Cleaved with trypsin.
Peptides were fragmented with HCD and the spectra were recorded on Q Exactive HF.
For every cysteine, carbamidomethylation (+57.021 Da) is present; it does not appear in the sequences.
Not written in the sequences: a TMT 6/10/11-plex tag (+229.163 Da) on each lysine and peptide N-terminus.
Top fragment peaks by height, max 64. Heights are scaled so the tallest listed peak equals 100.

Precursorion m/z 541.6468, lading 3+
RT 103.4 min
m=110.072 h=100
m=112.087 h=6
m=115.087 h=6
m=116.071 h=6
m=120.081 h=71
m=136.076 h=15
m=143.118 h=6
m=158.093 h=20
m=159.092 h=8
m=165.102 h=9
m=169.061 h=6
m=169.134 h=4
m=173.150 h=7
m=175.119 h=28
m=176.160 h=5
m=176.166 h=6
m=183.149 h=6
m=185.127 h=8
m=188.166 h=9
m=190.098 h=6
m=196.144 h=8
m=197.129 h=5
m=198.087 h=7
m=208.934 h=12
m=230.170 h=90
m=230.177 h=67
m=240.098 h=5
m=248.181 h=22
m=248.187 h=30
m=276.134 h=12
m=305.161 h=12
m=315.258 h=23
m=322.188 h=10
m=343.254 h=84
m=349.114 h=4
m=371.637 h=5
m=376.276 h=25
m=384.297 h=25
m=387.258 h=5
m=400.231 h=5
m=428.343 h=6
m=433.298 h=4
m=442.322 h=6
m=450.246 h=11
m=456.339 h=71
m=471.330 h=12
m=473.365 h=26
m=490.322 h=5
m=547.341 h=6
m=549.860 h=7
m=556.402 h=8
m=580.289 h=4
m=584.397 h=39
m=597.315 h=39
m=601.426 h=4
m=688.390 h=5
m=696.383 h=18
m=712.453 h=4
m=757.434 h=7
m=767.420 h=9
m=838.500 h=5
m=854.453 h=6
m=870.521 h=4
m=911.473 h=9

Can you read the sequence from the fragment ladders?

The neutral mass is 1621.919 Da for the 3+ precursor at m/z 541.6468.

The y ions, taken from the C-terminus, build up from water plus a proton (19.018):
y1 175.119: +156.101 = R
y2 322.188: +147.069 = F
y3 450.246: +128.058 = Q
y4 597.315: +147.069 = F
y5 696.383: +99.068 = V
y6 767.420: +71.037 = A
y7 854.453: +87.033 = S
y8 911.473: +57.020 = G
Gap between the last y ion and the whole peptide (MH+): 711.45 = a gap, not read here

Here is the b series, read from the N-terminus and starting from a proton (1.007):
b1 343.254: +342.247 = L/I with the terminal +229.16
b2 456.339: +113.085 = L/I
b3 584.397: +128.058 = Q
b4 712.453: +128.056 = Q

It matches LLQQGSAVFQFR, which is 1621.914 Da by calculation. These steps cannot tell L from I.

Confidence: 99%
Peak annotations:
175.12	y1+
322.19	y2+
450.25	y3+
597.32	y4+
696.38	y5+
767.42	y6+
854.45	y7+
911.47	y8+
343.25	b1+
456.34	b2+
584.40	b3+
712.45	b4+
158.09	y1-NH3+
305.16	y2-NH3+
580.29	y4-NH3+
838.50	b6-H2O+
315.26	a1+
428.34	a2+
556.40	a3+
276.13	internal FQ
112.09	R-NH3 immonium
120.08	F immonium
230.17	intact tag